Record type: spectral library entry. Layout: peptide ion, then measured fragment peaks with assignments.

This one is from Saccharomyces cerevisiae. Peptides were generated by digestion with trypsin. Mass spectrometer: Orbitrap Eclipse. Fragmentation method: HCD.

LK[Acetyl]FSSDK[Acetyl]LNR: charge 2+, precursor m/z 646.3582
120.08:4 (immonium F),
126.09:40 (immonium K(ac)-NH3),
129.10:4,
131.12:3,
136.08:4,
143.12:2 (immonium K(ac)),
157.06:2,
159.11:2,
169.06:2,
174.16:3,
175.12:9 (y1),
181.56:10,
199.11:3,
228.10:4,
233.17:2,
255.02:1,
256.20:8 (a2),
267.17:6 (b2-NH3),
273.03:2,
284.01:2,
284.20:36 (b2),
289.16:4 (y2),
290.19:5 (internal K[Acetyl]F-CO),
315.04:3,
318.18:3 (internal K[Acetyl]F),
402.25:3 (y3),
429.23:2,
431.27:5 (b3),
447.24:1,
457.22:3,
471.99:1,
475.23:4,
479.19:3,
485.22:2,
496.99:5,
497.20:3,
503.23:4,
521.24:2,
549.24:2,
572.35:10 (y4),
589.81:5 (y9++),
626.40:2,
628.32:1,
631.31:5,
632.31:7,
661.36:2,
687.38:3 (y5),
745.39:1,
767.40:2,
774.41:11 (y6),
779.37:2,
859.44:4,
860.44:5,
861.44:43 (y7),
878.44:4,
882.44:2,
899.43:1,
946.45:2,
990.50:4 (y8-H2O),
991.50:4 (y8-H2O isotope),
1008.51:100 (y8),
1029.54:2,
1030.54:4,
1178.62:4 (y9)
Assignment confidence: fairly confident

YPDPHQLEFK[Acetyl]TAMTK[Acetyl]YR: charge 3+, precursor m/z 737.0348
175.12:10 (y1),
181.57:6,
213.09:6 (internal PD),
235.12:8 (internal PH),
272.16:4 (internal K[Acetyl]T),
276.07:4,
318.18:5 (internal FK[Acetyl]),
338.18:10 (y2),
363.18:8 (internal PHQ),
376.15:8 (b3),
401.22:4,
409.20:5,
476.26:4 (internal PHQL),
490.73:8 (b8++),
508.29:13 (y3),
567.78:6,
575.26:5 (internal PDPHQ),
581.28:4,
599.29:5,
605.31:11 (internal PHQLE),
609.34:43 (y4),
609.80:4,
610.27:5 (b5),
627.28:9,
645.29:4,
649.32:6 (b10++),
673.29:4,
688.35:4 (internal PDPHQL),
690.83:10 (b11-H2O++),
691.34:11 (b11-H2O++ isotope),
739.32:4,
740.38:62 (y5),
752.37:6 (internal PHQLEF),
769.40:10,
800.43:5,
811.41:67 (y6),
817.39:7,
822.52:4,
823.52:5,
851.41:9 (b7),
868.43:5,
878.44:4,
894.45:5 (y7-H2O),
908.46:6 (y14-H2O++),
912.46:100 (y7),
917.47:6 (y14++),
917.97:8 (y14++ isotope),
922.47:4,
944.48:4,
964.45:5,
970.59:6,
980.45:20 (b8),
1005.52:4,
1023.52:4 (y16++),
1082.57:16 (y8),
1099.52:5 (a9),
1127.52:19 (b9),
1144.54:39,
1162.59:4,
1229.64:9 (y9),
1297.63:5 (b10),
1298.63:5 (b10 isotope),
1358.68:5 (y10),
1471.75:4
Assignment confidence: fairly confident